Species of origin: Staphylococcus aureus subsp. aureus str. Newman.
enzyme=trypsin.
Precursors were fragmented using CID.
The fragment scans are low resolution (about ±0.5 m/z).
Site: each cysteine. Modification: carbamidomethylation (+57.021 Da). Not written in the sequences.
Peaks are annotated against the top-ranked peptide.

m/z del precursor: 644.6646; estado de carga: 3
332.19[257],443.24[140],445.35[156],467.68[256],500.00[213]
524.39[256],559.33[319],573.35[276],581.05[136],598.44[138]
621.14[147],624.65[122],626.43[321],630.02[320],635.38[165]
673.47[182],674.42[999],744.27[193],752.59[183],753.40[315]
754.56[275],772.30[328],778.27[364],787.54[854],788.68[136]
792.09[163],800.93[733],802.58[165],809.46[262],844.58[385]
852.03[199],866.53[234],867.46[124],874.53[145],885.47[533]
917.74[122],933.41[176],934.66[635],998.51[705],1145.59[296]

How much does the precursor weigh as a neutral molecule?
Result 1930.972 Da; calc: (m/z − 1.00728) × 3.

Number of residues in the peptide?
It has 16 residues.

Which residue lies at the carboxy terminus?
Residue: arginine (R).

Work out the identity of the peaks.
332.19: y2+, 443.24: b8++, 445.35: y3+, 500.00: b9++, 524.39: y8++, 559.33: y4+, 573.35: b10++, 581.05: y9++, 630.02: b11++, 674.42: y5+, 744.27: b13++ or a7+, 772.30: b7+, 787.54: y6+, 788.68: y6+ isotope, 792.09: b14-H2O++, 800.93: b14++, 844.58: y14++, 874.53: b15++, 885.47: b8+, 934.66: y7+, 998.51: b9+, 1145.59: b10+

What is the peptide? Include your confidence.
DEQGQDVLLFIDNIFR[Label:13C(6)15N(4)]
Match probability: 99%
Also possible: none

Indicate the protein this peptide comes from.
ATP synthase subunit beta (atpD, A6QIU7), residues 238 to 253.